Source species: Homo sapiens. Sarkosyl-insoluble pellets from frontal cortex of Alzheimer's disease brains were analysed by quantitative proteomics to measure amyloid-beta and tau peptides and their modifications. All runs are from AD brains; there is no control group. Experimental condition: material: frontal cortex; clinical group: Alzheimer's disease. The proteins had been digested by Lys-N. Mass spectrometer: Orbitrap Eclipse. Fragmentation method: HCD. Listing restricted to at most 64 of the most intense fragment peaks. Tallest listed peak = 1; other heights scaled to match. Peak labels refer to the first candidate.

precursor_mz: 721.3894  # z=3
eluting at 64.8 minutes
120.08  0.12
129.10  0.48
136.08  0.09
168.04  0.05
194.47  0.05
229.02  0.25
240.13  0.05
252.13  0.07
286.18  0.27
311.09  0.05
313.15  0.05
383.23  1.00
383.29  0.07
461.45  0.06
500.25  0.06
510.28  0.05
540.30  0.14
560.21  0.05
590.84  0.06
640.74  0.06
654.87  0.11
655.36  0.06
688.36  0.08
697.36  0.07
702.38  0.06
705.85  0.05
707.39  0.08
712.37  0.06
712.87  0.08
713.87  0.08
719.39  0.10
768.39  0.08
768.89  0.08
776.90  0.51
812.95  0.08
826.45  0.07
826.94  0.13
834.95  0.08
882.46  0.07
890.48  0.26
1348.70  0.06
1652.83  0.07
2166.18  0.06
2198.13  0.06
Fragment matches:
| m/z | ion |
|---|---|
| 286.18 | y3+ +PGL |
| 383.23 | y4+ +P |
| 590.84 | b11++ |
| 654.87 | b12++ +Q |
| 719.39 | b13++ +E |
| 776.90 | b14++ +D |
| 826.45 | b15++ +V |
| 890.48 | b16++ +Q |
| 240.13 | b2-H2O+ |
| 768.39 | b14-NH3++ |
| 252.13 | int(PPG) |
| 768.89 | b14-NH3++ M+1 |
Top candidate: KEQAINRAGIVQEDVQPPGL (confidence 0.90)
Elemental formula: C93H156N28O31; Calculated monoisotopic mass: 2161.1491 Da; Cleavages seen: 7 of 19; Protein: Small integral membrane protein 20 (SMIM20, Q8N5G0); Protein positions: 38-57; Protein's organism: Homo sapiens; Neutral mass: 2161.146 Da; Order not shown by the fragments: K1-V11, P18-L20